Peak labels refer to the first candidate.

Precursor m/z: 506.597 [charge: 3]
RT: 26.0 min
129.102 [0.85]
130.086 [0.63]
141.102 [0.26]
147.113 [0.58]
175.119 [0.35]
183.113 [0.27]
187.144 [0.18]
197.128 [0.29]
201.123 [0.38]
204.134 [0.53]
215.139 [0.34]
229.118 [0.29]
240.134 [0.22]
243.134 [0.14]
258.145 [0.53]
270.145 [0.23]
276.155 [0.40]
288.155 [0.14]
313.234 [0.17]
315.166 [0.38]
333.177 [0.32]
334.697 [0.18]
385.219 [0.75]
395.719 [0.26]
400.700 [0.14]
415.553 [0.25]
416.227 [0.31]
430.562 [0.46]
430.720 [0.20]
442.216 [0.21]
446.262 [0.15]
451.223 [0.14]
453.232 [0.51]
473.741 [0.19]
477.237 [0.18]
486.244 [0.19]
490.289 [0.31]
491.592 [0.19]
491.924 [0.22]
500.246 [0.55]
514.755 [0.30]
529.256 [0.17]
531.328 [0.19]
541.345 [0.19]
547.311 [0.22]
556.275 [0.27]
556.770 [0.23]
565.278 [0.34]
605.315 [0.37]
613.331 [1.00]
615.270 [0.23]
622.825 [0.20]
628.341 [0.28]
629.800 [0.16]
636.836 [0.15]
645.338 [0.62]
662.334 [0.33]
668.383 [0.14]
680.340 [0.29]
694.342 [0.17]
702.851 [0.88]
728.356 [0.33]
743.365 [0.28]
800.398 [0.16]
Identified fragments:
y1	147.113
y2	276.155
y4	490.289
y5	605.315
y6++	395.719
y7++	453.232
y10++	645.338
y10+++	430.562
y11++	702.851
b2	229.118
b5	613.331
b6	728.356
b8++	514.755
b9++	565.278
y1-H2O	129.102
y1-NH3	130.086
y2-H2O	258.145
y11-NH3++	694.342
b9-H2O++	556.275
b9-NH3++	556.770
a2	201.123
int TI-CO	187.144
int TI-H2O	197.128
int TI	215.139
int IE	243.134
int DLR	385.219
int DLRD	500.246
Best match: LDLRDDK[Carbamidomethyl]DTIEK (low, 45%); alternatively LDLRDDKDTIE[Carbamidomethyl]K (very low, 15%); alternatively LDLRDDKD[Carbamidomethyl]TIEK (very low, 15%); alternatively anything else (very low, 25%)
Localization is not certain.

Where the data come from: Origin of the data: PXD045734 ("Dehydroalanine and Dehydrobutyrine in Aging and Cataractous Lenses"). The origin of the sample is Homo sapiens. The sample: material: lens fiber cells; extract: urea-insoluble fraction. The protein sample was treated with trypsin for digestion. Measured on Q Exactive (HCD).